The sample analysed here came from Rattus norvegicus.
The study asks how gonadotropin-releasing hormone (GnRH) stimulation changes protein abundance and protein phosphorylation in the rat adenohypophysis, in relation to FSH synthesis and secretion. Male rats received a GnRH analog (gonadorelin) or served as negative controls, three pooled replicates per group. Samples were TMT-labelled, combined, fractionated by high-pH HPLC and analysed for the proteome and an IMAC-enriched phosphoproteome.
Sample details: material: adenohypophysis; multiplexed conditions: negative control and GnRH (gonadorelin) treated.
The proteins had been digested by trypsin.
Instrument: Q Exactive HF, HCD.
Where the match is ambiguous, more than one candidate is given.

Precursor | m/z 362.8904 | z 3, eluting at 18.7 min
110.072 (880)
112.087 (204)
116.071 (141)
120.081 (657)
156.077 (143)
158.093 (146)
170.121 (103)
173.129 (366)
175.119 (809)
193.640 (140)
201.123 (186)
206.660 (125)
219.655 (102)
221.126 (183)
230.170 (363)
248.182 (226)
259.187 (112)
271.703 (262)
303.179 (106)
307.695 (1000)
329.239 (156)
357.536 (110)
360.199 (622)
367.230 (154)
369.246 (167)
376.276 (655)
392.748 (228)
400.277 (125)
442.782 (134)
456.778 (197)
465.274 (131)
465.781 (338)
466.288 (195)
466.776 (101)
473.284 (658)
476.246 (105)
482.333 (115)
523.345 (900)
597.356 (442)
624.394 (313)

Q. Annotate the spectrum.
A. y1+ +R = 175.119, y2+ +Q = 303.179, y3+ +G = 360.199, y4+ +L = 473.284, b1++ +(tmt)-R = 193.640, b3++ +LD = 307.695, b5++ +LG = 392.748, b6++ +Q = 456.778, y1-NH3+ = 158.093, b2-NH3+ = 482.333, b3-NH3+ = 597.356, R-NH3 immonium = 112.087, intact tag = 230.170

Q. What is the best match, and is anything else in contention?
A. (tmt)-RLDLGQR - 98%

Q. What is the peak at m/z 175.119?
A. Peak m/z 175.119 -> y1+: the last residue (R), charge 1+.